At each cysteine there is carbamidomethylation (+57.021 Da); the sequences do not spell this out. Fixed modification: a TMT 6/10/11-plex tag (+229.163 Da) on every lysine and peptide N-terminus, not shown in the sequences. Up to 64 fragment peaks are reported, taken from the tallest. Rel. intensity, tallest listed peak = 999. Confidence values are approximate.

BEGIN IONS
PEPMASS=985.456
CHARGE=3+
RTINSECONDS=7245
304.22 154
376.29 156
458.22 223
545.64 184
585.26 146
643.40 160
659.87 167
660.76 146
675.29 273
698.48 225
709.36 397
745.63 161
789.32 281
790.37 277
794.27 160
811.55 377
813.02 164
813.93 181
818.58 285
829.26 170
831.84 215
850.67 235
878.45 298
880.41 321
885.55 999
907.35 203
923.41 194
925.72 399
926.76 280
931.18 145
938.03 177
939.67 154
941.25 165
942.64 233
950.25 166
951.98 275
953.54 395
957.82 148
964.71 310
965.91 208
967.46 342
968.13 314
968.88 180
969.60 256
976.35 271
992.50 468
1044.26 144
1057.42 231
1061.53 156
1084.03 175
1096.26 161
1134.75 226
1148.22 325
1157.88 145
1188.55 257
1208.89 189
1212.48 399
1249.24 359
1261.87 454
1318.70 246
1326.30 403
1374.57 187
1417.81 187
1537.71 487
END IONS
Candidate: IDSFGENPTQVYGEMMHEQVEER
Match confidence: secure, 99%
Elemental formula: C123[13C]4H193N32[15N]O44S2 | Theoretical neutral mass: 2953.3425 Da | Bonds covered: 13 of 22 | Source protein: Nucleolar protein 56 (PAPYR_10545, A0ABQ8UBD6) | Position in protein: 1197-1219 | Taxon: Paratrimastix pyriformis | Precursor neutral mass: 2953.346 Da
Fragment annotation: y2 304.22, y6 789.32, y8 1057.42, y9 1188.55, y11 1374.57, y12 1537.71, y21^2 1249.24, b2 458.22, b6 878.45, b7 992.50, b10 1318.70, b11 1417.81, b11^2 709.36, b18^2 1148.22, b19^2 1212.48, b20^2 1261.87, b21^2 1326.30, y5-NH3 643.40, a8 1061.53

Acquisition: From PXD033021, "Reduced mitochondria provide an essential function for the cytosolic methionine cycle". organism=Paratrimastix pyriformis. The sample: material: cells; tmt channels: differential centrifugation subcellular fractions (LOPIT). Proteolysis: trypsin. Instrument: Orbitrap Fusion; fragmentation: CID. Low-resolution MS/MS; allow 0.5 m/z on fragment masses.